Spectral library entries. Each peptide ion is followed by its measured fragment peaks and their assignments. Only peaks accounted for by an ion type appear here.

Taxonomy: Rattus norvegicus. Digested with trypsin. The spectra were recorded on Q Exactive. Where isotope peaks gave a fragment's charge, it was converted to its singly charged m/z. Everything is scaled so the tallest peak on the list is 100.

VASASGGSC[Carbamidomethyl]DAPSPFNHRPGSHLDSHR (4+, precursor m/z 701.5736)
240.133 4 b3-H2O+
258.144 4 b3+
311.170 2 b4-H2O+
340.127 1 int. DSH
347.100 2 int. C[Carbamidomethyl]DA
363.095 2 int. SC[Carbamidomethyl]D
399.209 18 y3+
420.117 2 int. GSC[Carbamidomethyl]D
706.851 5 y12++
758.675 2 y20+++
780.381 3 y13++
1005.484 9 y9+
1094.005 3 y19++
1161.583 4 y10+
1298.646 6 y11+
1656.805 38 y14+
1743.835 9 y15+
1840.890 100 y16+
1911.921 35 y17+
2026.951 10 y18+
2387.067 4 b24-H2O+
2474.075 6 b25-H2O+
Match confidence: confident

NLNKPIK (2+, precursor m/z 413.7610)
70.066 42 P immonium
84.081 60 K-NH3 immonium
86.097 100 L/I immonium
87.056 31 a1+
129.102 59 y1-H2O+
130.086 34 y1-NH3+
147.113 47 y1+
200.140 58 a2+
211.107 10 b2-NH3+
228.135 18 b2+
339.240 9 y3-H2O+
356.740 5 y6++
357.249 48 y3+
485.345 7 y4+
599.388 27 y5+
Match confidence: probable

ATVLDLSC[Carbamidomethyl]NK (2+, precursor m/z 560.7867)
84.081 18 K-NH3 immonium
86.097 100 L/I immonium
129.102 30 y1-H2O+
145.097 27 a2+
147.112 13 y1+
155.081 25 b2-H2O+
173.091 32 b2+
173.128 21 int. TV-CO
185.164 21 int. VL-CO
201.123 16 int. TV
213.159 10 int. VL
229.117 19 int. LD
244.129 7 y2-NH3+
248.068 8 int. SC[Carbamidomethyl]
254.149 58 b3-H2O+
261.155 20 y2+
272.161 9 b3+
328.185 10 int. VLD
421.185 24 y3+
508.215 27 y4+
621.299 22 y5+
736.329 39 y6+
849.411 37 y7+
Match confidence: confident

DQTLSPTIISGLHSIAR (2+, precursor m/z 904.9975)
175.118 3 y1+
181.097 2 int. PT-H2O
185.091 2 int. SP
187.144 3 int. TL-CO
197.128 2 int. TL-H2O
199.107 2 int. PT
201.123 2 int. LS
215.138 4 int. TL
216.097 2 a2+
227.065 4 b2-NH3+
244.092 25 b2+
258.142 3 int. ISG
302.170 5 int. TLS
312.191 3 int. PTI
317.144 2 a3+
327.129 25 b3-H2O+
328.114 4 b3-NH3+
345.139 20 b3+
359.239 2 y3+
440.212 10 b4-H2O+
446.270 3 y4+
527.243 2 b5-H2O+
545.256 4 b5+
583.333 5 y5+
753.436 9 y7+
840.467 17 y8+
953.553 21 y9+
1066.634 7 y10+
1167.689 7 y11+
1247.702 3 y12-NH3+
1264.735 100 y12+
1333.753 2 y13-H2O+
1334.742 2 y13-NH3+
1351.765 49 y13+
1565.907 3 y15+
Match confidence: confident

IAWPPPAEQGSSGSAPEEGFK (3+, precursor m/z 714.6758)
157.133 6 a2+
159.091 100 W immonium
169.096 4 int. PA
185.128 12 b2+
186.087 4 int. QG
195.112 5 int. PP
199.107 4 int. PE-CO
227.102 7 int. PE
258.124 4 int. AW
266.150 5 int. PPA
294.180 4 y2+
298.139 7 int. PAE
333.191 7 y3-H2O+
351.203 14 y3+
356.144 11 int. PEE
363.202 12 int. PPPA
371.208 6 b3+
395.193 9 int. PPAE
413.165 6 int. PEEG
462.233 4 y4-H2O+
468.258 11 b4+
480.246 16 y4+
492.247 15 int. PPPAE
523.253 7 int. PPAEQ
560.233 4 int. PEEGF
565.312 4 b5+
609.285 5 y5+
620.305 15 int. PPPAEQ
706.340 96 y6+
777.377 19 y7+
789.358 5 y16++
864.407 19 y8+
886.405 6 y18++
903.419 4 y9-H2O+
921.429 31 y9+
1008.459 24 y10+
1095.492 5 y11+
1152.521 8 y12+
1577.712 6 y16+
1656.748 11 y17-H2O+
1674.756 34 y17+
1753.795 6 y18-H2O+
Match confidence: confident

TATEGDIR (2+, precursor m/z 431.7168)
74.061 44 a1+
84.045 20 E-H2O immonium
86.097 77 L/I immonium
102.055 9 E immonium
112.087 6 R-NH3 immonium
145.097 100 a2+
155.081 10 b2-H2O+
158.093 7 y1-NH3+
173.092 39 b2+
175.119 25 y1+
271.174 7 y2-NH3+
288.202 91 y2+
460.252 14 y4+
589.293 21 y5+
690.342 28 y6+
Match confidence: confident